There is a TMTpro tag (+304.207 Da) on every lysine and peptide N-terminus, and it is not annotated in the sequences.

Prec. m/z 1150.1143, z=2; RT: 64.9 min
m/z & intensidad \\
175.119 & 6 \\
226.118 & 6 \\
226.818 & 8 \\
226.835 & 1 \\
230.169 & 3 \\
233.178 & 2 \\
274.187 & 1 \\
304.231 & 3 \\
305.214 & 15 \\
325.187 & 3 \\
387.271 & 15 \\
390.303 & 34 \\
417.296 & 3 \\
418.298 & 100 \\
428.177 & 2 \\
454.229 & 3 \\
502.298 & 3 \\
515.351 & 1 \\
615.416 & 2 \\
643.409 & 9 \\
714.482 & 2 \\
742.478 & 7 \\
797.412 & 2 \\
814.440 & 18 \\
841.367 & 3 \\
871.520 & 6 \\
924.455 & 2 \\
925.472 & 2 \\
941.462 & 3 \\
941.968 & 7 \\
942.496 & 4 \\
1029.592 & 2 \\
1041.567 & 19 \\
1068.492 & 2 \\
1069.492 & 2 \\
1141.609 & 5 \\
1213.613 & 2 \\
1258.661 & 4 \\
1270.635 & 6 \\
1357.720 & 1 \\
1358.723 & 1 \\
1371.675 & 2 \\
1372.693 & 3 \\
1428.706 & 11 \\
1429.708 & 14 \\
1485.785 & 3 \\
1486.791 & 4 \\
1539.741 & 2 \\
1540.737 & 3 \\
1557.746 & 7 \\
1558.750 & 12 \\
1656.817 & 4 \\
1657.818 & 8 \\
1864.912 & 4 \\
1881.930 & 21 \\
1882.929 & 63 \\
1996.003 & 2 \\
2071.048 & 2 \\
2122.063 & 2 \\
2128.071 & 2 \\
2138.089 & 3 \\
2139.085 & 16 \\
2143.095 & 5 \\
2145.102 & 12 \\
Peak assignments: y1 +R = 175.119 | y2 +V = 274.187 | y3 +L = 387.271 | y4 +D = 502.298 | y7 +PSQ = 814.440 | y8 +Q = 942.496 | y9 +V = 1041.567 | y11 +GD = 1213.613 | y12 +G = 1270.635 | y13 +T = 1371.675 | y14 +G = 1428.706 | y15 +E = 1557.746 | y16 +V = 1656.817 | y18 +PQ = 1881.930 | y18(2+) = 941.462 | b1 +L = 418.298 | b2 +P = 515.351 | b3 +Q = 643.409 | b4 +V = 742.478 | b5 +E = 871.520 | b7 +GT = 1029.592 | b10 +GGD = 1258.661 | b11 +V = 1357.720 | b12 +Q = 1485.785 | y7-NH3 = 797.412 | y8-NH3 = 925.472 | y15-H2O = 1539.741 | y18-NH3 = 1864.912 | a1 = 390.303 | a3 = 615.416 | a4 = 714.482 | prec-NH3(2+) = 1141.609 | int. PQ = 226.118 | int. PQV = 325.187 | int. PSQD = 428.177 | int. PQVE = 454.229 | whole tag = 305.214 | b11 iso1 = 1358.723 | y14 iso1 = 1429.708 | b12 iso1 = 1486.791 | y15-H2O iso1 = 1540.737 | y15 iso1 = 1558.750 | y16 iso1 = 1657.818
Likeliest peptide: LPQVEGTGGDVQPSQDLVR
Match confidence: very strong, 99%
Modified residues: only the fixed ones; Chemical formula: C92[13C]7H164N26[15N]2O34; Calculated monoisotopic mass: 2298.2140 Da; Backbone bonds with an ion: 15 of 18; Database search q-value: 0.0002

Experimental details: The peptides come from proteins digested with trypsin. Spectrometer: Orbitrap Fusion Lumos.